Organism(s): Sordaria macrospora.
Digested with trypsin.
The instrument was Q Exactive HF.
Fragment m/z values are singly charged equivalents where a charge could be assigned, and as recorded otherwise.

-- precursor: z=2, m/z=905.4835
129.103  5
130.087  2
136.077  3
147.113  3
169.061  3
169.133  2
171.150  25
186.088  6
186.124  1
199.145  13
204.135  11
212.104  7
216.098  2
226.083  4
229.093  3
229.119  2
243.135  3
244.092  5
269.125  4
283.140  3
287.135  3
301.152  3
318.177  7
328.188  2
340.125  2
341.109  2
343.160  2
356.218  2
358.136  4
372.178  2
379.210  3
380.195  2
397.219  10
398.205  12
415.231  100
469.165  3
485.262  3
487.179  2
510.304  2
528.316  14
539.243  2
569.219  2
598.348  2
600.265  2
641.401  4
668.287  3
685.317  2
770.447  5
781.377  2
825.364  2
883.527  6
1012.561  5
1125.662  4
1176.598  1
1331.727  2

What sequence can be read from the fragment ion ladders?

Precursor: m/z 905.4835; charge: 2+; neutral mass: 1808.952 Da.

The y series is read from the C-terminus and starts from water plus a proton (19.018):
y1 147.113: +128.095 = K
y2 204.135: +57.022 = G
y3 318.177: +114.042 = N
y4 415.231: +97.054 = P
y5 528.316: +113.085 = L/I
y6 641.401: +113.085 = L/I
y7 770.447: +129.046 = E
y8 883.527: +113.080 = L/I
y9 1012.561: +129.034 = E
y10 1125.662: +113.101 = L/I
From the last y ion to the intact peptide (MH+): 684.30 = an open gap

For the b series, read from the N-terminus and start from a proton (1.007):
b2 199.145: +198.138 = a mass that would fit V + V
b3 328.188: +129.043 = E
b ion 685.317: +357.129 = an open gap

Combined: [198.138]E[357.129]LELELLPNGK. These steps give only the mass of each gap. L stands for leucine or isoleucine, which have the same mass.

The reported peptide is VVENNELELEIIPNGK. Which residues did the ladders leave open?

VV weighs 198.137, for the gap of 198.138.
NNE weighs 357.128, for the gap of 357.129.
Whole peptide: calculated 1808.952 Da, measured 1808.952.

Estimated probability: 0.99
Annotated peaks: y1 = 147.113, y2 = 204.135, y3 = 318.177, y4 = 415.231, y5 = 528.316, y6 = 641.401, y7 = 770.447, y8 = 883.527, y9 = 1012.561, y10 = 1125.662, b2 = 199.145, b3 = 328.188, b6 = 685.317, y1-H2O = 129.103, y1-NH3 = 130.087, y2-H2O = 186.124, y3-NH3 = 301.152, y4-H2O = 397.219, y4-NH3 = 398.205, b5-NH3 = 539.243, b6-NH3 = 668.287, b7-NH3 = 781.377, a2 = 171.150, int(PN) = 212.104, int(EN-CO) = 216.098, int(EN-H2O) = 226.083, int(NN) = 229.093, int(VE) = 229.119, int(EL) = 243.135, int(EN) = 244.092, int(PNG) = 269.125, int(ENN-H2O) = 340.125, int(VEN) = 343.160, int(LEL) = 356.218, int(ENN) = 358.136, int(ELE) = 372.178, int(ELEL) = 485.262, int(ENNE) = 487.179